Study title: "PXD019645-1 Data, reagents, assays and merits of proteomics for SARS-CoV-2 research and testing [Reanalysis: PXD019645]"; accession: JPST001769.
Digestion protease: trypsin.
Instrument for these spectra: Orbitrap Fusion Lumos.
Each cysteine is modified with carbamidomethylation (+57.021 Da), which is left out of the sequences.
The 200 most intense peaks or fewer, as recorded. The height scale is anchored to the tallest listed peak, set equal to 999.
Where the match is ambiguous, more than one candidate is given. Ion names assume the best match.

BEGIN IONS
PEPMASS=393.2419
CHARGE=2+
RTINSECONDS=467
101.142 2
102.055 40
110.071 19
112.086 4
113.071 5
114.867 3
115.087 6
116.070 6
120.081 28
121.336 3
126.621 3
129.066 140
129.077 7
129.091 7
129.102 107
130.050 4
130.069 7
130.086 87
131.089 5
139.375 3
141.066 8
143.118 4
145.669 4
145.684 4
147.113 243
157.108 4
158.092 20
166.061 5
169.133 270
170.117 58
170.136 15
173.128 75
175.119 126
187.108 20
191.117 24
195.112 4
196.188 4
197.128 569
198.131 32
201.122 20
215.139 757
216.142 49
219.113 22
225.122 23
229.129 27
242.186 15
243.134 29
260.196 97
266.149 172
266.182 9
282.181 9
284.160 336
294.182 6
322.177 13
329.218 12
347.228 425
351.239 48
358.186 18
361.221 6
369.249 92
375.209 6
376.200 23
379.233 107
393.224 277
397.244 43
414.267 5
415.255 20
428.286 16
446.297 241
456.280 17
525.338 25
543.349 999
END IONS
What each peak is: y5 (543.35) | a2 (215.14) | PV internal (197.13) | y3 (347.23) | PVS internal (284.16) | PV-CO internal (169.13) | y1 (147.11) | y4 (446.30) | PVS-H2O internal (266.15) | y1-H2O (129.10) | y2 (260.20) | y1-NH3 (130.09) | SI-CO internal (173.13) | a2 13C (216.14) | IPVS internal (397.24) | a1 (102.06) | PV internal 13C (198.13) | b2 (243.13) | y5-H2O (525.34) | b2-H2O (225.12) | SI internal (201.12) | VS internal (187.11) | y4-H2O (428.29) | y2-H2O (242.19) | PV-CO internal 13C (170.14) | b3-H2O (322.18) | y3-H2O (329.22) | y1-NH3 13C (131.09)
Interpretation: EIPVSIK
Confidence: 98%
PTMs: none | Calculated monoisotopic mass: 784.4695 Da | Intensity explained: 80% | Bonds covered: 5 of 6 | Observed mass: 784.469 Da